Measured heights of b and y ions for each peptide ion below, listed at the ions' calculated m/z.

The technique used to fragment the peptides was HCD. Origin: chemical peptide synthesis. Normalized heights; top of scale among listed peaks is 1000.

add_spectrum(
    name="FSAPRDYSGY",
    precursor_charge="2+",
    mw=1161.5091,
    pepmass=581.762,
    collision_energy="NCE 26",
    ms2={182.081: (440, "y1"), 235.108: (280, "b2"), 239.103: (370, "y2"), 306.145: (30, "b3"), 326.135: (70, "y3"), 429.193: (90, "y7^2"), 462.714: (20, "b8^2"), 464.712: (160, "y8^2"), 491.225: (30, "b9^2"), 508.228: (30, "y9^2"), 674.326: (40, "b6"), 760.326: (40, "y6"), 837.389: (160, "b7"), 857.379: (1000, "y7"), 924.421: (400, "b8"), 928.416: (690, "y8"), 981.442: (450, "b9"), 1015.448: (460, "y9")}
)

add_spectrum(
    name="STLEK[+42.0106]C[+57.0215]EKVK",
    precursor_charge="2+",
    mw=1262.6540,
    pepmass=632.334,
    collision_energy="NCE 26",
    ms2={147.113: (290, "y1"), 189.087: (210, "b2"), 246.181: (150, "y2"), 302.171: (60, "b3"), 374.276: (160, "y3"), 417.231: (40, "y6^2"), 431.214: (100, "b4"), 481.752: (160, "y7^2"), 503.319: (60, "y4"), 538.294: (1000, "y8^2"), 588.818: (260, "y9^2"), 601.319: (90, "b5"), 663.349: (320, "y5"), 761.350: (20, "b6"), 833.455: (510, "y6"), 890.392: (110, "b7"), 962.498: (560, "y7"), 1018.487: (90, "b8"), 1075.582: (320, "y8"), 1117.556: (340, "b9")}
)

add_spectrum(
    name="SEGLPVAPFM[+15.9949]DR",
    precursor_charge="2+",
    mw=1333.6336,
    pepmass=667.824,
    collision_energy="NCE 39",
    ms2={175.119: (190, "y1"), 217.082: (630, "b2"), 274.103: (1000, "b3"), 290.146: (30, "y2"), 376.673: (10, "y6^2"), 387.187: (10, "b4"), 474.734: (10, "y8^2"), 584.250: (20, "y4"), 681.302: (130, "y5"), 752.340: (130, "y6"), 851.408: (40, "y7"), 948.461: (120, "y8")}
)

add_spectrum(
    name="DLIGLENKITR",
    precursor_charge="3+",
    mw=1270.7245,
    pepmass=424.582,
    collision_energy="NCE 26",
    ms2={175.119: (10, "y1"), 229.118: (160, "b2"), 276.167: (20, "y2"), 316.198: (20, "y5^2"), 342.202: (10, "b3"), 380.719: (30, "y6^2"), 389.251: (40, "y3"), 437.261: (90, "y7^2"), 465.772: (830, "y8^2"), 517.346: (30, "y4"), 522.314: (1000, "y9^2"), 631.389: (60, "y5"), 760.431: (70, "y6"), 873.515: (10, "y7"), 930.537: (30, "y8")}
)

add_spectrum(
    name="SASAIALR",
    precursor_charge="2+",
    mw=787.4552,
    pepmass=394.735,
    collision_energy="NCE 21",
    ms2={159.076: (410, "b2"), 175.119: (30, "y1"), 236.666: (40, "y4^2"), 246.108: (80, "b3"), 288.203: (40, "y2"), 315.700: (80, "y6^2"), 317.146: (50, "b4"), 351.219: (10, "y7^2"), 359.240: (270, "y3"), 430.230: (20, "b5"), 472.324: (380, "y4"), 543.361: (230, "y5"), 630.393: (1000, "y6"), 701.430: (30, "y7")}
)

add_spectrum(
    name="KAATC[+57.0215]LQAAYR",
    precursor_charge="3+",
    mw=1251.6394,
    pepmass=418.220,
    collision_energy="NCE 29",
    ms2={175.119: (200, "y1"), 200.139: (20, "b2"), 266.631: (50, "b5^2"), 271.176: (50, "b3"), 323.173: (10, "b6^2"), 338.182: (170, "y2"), 372.224: (80, "b4"), 409.219: (360, "y3"), 480.257: (1000, "y4"), 532.255: (600, "b5"), 608.315: (450, "y5"), 645.339: (180, "b6"), 721.399: (50, "y6"), 773.397: (50, "b7")}
)

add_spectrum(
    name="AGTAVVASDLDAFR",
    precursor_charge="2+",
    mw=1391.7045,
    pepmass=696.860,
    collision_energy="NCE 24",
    ms2={175.119: (40, "y1"), 230.114: (90, "b3"), 301.151: (340, "b4"), 322.187: (40, "y2"), 393.224: (80, "y3"), 400.219: (640, "b5"), 497.254: (20, "y9^2"), 499.287: (320, "b6"), 508.251: (80, "y4"), 546.788: (20, "y10^2"), 570.325: (160, "b7"), 582.306: (20, "y11^2"), 621.336: (90, "y5"), 632.830: (20, "y12^2"), 657.357: (40, "b8"), 736.362: (160, "y6"), 772.384: (20, "b9"), 823.394: (510, "y7"), 885.468: (20, "b10"), 894.432: (930, "y8"), 993.500: (1000, "y9"), 1000.495: (20, "b11"), 1092.568: (250, "y10"), 1163.605: (40, "y11")}
)

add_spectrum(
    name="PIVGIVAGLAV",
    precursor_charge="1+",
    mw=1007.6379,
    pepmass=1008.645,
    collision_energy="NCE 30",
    ms2={189.123: (20, "y2"), 211.144: (370, "b2"), 310.213: (430, "b3"), 367.234: (1000, "b4"), 430.266: (20, "y5"), 480.318: (970, "b5"), 529.334: (40, "y6"), 579.386: (510, "b6"), 650.424: (300, "b7"), 707.445: (440, "b8"), 798.508: (20, "y9"), 820.529: (210, "b9"), 891.566: (110, "b10")}
)

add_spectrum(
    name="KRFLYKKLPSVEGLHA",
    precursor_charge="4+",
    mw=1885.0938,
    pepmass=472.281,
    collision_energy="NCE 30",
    ms2={227.114: (720, "y2"), 263.635: (10, "y5^2"), 273.182: (40, "b4^2"), 285.203: (20, "b2"), 313.169: (50, "y6^2"), 340.198: (90, "y3"), 354.713: (50, "b5^2"), 359.903: (40, "b8^3"), 392.253: (160, "b9^3"), 397.219: (650, "y4"), 405.211: (170, "y8^2"), 418.761: (70, "b6^2"), 421.264: (270, "b10^3"), 432.272: (20, "b3"), 447.922: (30, "y12^3"), 454.287: (250, "b11^3"), 482.808: (100, "b7^2"), 497.301: (60, "b12^3"), 516.308: (90, "b13^3"), 526.262: (1000, "y5"), 539.350: (410, "b8^2"), 545.356: (80, "b4"), 554.003: (60, "b14^3"), 587.877: (50, "b9^2"), 589.848: (50, "y11^2"), 625.330: (220, "y6"), 631.393: (400, "b10^2"), 671.380: (20, "y12^2"), 680.927: (190, "b11^2"), 708.419: (90, "b5"), 712.362: (120, "y7"), 773.959: (180, "b13^2"), 809.415: (60, "y8"), 830.501: (10, "b14^2"), 836.514: (50, "b6"), 1077.693: (20, "b8")}
)

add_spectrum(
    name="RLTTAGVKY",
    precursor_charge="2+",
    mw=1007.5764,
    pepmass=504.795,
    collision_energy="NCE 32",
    ms2={182.081: (140, "y1"), 300.677: (20, "b6^2"), 310.176: (340, "y2"), 414.259: (20, "b8^2"), 472.288: (20, "b4"), 543.325: (60, "b5"), 600.346: (340, "b6"), 699.415: (1000, "b7"), 827.510: (70, "b8")}
)

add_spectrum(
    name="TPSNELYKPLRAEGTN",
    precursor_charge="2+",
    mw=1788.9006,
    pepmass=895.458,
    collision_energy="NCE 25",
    ms2={133.061: (16, "y1"), 199.108: (48, "b2"), 286.140: (32, "b3"), 400.183: (63, "b4"), 420.173: (16, "y4"), 491.210: (32, "y5"), 529.225: (286, "b5"), 631.349: (32, "y11^2"), 642.309: (270, "b6"), 647.311: (79, "y6"), 650.356: (32, "b11^2"), 685.875: (48, "b12^2"), 695.870: (32, "y12^2"), 750.396: (365, "b13^2"), 752.891: (95, "y13^2"), 778.907: (79, "b14^2"), 796.407: (413, "y14^2"), 805.373: (190, "b7"), 829.431: (286, "b15^2"), 844.934: (349, "y15^2"), 857.448: (1000, "y8"), 933.468: (317, "b8"), 985.543: (397, "y9"), 1143.604: (32, "b10"), 1148.606: (333, "y10"), 1261.690: (175, "y11"), 1370.743: (16, "b12"), 1390.733: (48, "y12"), 1591.807: (48, "y14")}
)

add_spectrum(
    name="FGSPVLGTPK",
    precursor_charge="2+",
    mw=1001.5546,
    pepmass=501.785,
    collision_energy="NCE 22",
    ms2={205.097: (509, "b2"), 244.166: (146, "y2"), 292.129: (655, "b3"), 345.213: (36, "y3"), 356.224: (1000, "y7^2"), 399.740: (746, "y8^2"), 402.235: (164, "y4"), 488.250: (36, "b5"), 515.319: (164, "y5"), 601.334: (55, "b6"), 614.387: (73, "y6"), 711.440: (618, "y7"), 759.404: (18, "b8"), 798.472: (200, "y8"), 855.493: (218, "y9")}
)